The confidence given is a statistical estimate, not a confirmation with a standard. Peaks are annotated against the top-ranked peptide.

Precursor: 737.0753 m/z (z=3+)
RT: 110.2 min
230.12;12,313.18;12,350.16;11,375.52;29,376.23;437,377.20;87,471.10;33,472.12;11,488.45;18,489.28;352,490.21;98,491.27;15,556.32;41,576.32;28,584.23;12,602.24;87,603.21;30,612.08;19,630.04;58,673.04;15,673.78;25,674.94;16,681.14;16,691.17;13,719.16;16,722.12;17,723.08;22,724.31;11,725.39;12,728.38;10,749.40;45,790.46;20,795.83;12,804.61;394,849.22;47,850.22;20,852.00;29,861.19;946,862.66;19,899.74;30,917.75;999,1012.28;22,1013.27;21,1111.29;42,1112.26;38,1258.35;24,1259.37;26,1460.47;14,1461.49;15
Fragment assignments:
  376.23 y1+ +K(tmt)
  489.28 y2+ +L
  602.24 y3+ +L
  749.40 y4+ +F
  849.22 b8+
  1012.28 b9+ +Y
  1111.29 b10+ +V
  556.32 b10++
  1258.35 b11+ +F
  630.04 b11++
  673.78 b12++ +S
  1460.47 b13+ +D
  804.61 b14++ +F
  861.19 b15++ +L
  917.75 b16++ +L
  471.10 y2-H2O+
  852.00 b15-H2O++
  377.20 y1+ M+1
  472.12 y2-H2O+ M+1
  490.21 y2+ M+1
  603.21 y3+ M+1
  850.22 b8+ M+1
  1461.49 b13+ M+1
What it could be:
1. (ac)-AIAHLATEYVFSDFLLK(tmt), 0.99
Modified residues: acetylation on the N-terminus and a TMT 6/10/11-plex tag on K17; Formula: C103[13C]4H162N21[15N]O28; Intensity explained: 89%; Cleavages seen: 9 of 16; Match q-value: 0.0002; Protein's organism: Mus musculus; Measured neutral mass: 2208.204 Da; Order not shown by the fragments: A1-E8

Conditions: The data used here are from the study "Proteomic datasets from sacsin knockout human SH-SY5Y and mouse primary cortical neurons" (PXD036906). The sample under study is from Mus musculus. Proteins were digested with trypsin. Precursors were fragmented using CID. The fragment scans are low resolution (about ±0.5 m/z).